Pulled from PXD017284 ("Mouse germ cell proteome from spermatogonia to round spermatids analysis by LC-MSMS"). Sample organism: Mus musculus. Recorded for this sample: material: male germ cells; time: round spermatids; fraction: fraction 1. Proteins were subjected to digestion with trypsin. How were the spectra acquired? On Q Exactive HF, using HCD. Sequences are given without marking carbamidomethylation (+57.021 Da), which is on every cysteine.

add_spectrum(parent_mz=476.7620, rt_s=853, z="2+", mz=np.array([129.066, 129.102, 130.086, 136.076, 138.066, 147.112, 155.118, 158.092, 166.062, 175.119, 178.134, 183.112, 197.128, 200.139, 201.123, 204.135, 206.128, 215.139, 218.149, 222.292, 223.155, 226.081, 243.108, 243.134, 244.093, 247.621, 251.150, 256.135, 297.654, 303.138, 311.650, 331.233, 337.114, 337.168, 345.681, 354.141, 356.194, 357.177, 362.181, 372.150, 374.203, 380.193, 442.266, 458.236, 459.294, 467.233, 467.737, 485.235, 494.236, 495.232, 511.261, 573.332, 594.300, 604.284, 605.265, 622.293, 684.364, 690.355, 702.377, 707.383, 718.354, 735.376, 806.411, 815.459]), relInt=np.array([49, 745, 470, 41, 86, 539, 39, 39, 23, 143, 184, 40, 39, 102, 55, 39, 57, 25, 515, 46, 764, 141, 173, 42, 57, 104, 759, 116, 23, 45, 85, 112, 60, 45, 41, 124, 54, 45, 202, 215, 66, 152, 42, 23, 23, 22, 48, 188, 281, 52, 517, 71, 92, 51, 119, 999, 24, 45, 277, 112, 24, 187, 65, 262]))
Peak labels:
147.112 → y1+ +K
218.149 → y2+ +A
331.233 → y3+ +I
459.294 → y4+ +Q
573.332 → y5+ +N
702.377 → y6+ +E
815.459 → y7+ +L
251.150 → b2+ +HL
380.193 → b3+ +E
494.236 → b4+ +N
247.621 → b4++
622.293 → b5+ +Q
311.650 → b5++
735.376 → b6+ +I
806.411 → b7+ +A
129.102 → y1-H2O+
130.086 → y1-NH3+
200.139 → y2-H2O+
201.123 → y2-NH3+
442.266 → y4-NH3+
684.364 → y6-H2O+
362.181 → b3-H2O+
604.284 → b5-H2O+
605.265 → b5-NH3+
303.138 → b5-NH3++
718.354 → b6-NH3+
223.155 → a2+
594.300 → a5+
707.383 → a6+
215.139 → internal-LE-CO
226.081 → internal-EN-H2O
243.108 → internal-NQ
243.134 → internal-LE
244.093 → internal-EN
354.141 → internal-ENQ-H2O
356.194 → internal-NQI
357.177 → internal-LEN
372.150 → internal-ENQ
485.235 → internal-LENQ
Sequence: HLENQIAK, very strong, 99%
Chemical formula: C41H69N13O13 | Mass error: -4.5 ppm | Protein match: RB1-inducible coiled-coil protein 1 (Rb1cc1, Q9ESK9) | Protein's organism: Mus musculus | Precursor neutral mass: 951.509 Da | Order not fixed by the main ion series: none